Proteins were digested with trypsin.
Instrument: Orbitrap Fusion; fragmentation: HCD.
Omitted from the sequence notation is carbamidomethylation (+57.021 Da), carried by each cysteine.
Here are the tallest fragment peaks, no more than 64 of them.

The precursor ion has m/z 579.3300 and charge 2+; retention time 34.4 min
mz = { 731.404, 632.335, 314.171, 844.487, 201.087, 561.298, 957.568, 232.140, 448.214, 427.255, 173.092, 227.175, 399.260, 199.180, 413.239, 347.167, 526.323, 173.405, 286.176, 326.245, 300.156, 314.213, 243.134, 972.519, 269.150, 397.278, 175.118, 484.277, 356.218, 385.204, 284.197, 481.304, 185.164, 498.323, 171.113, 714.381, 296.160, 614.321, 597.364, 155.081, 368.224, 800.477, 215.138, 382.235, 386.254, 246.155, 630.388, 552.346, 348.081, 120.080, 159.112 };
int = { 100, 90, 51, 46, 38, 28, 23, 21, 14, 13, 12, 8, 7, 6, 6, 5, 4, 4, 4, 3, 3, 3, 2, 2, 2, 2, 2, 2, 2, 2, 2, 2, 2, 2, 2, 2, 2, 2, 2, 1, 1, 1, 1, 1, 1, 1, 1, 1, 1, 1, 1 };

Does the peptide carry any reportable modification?
No modifications to list.

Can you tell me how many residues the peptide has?
Peptide length = 11 residues.

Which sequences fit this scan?
AELLVALTDGR [firm]

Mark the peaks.
175.12 → y1
232.14 → y2
347.17 → y3
448.21 → y4
561.30 → y5
632.34 → y6
731.40 → y7
844.49 → y8
957.57 → y9
201.09 → b2
314.17 → b3
427.26 → b4
526.32 → b5
597.36 → b6
614.32 → y6-H2O
714.38 → y7-NH3
296.16 → b3-H2O
173.09 → a2
286.18 → a3
399.26 → a4
171.11 → internal VA
199.18 → internal LL-CO
215.14 → internal LT
227.18 → internal LL
243.13 → internal EL
284.20 → internal LVA
326.25 → internal LLV
356.22 → internal ELL
397.28 → internal LLVA

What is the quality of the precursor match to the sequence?
The calculated m/z is 579.3299, so the error is +0.2 ppm.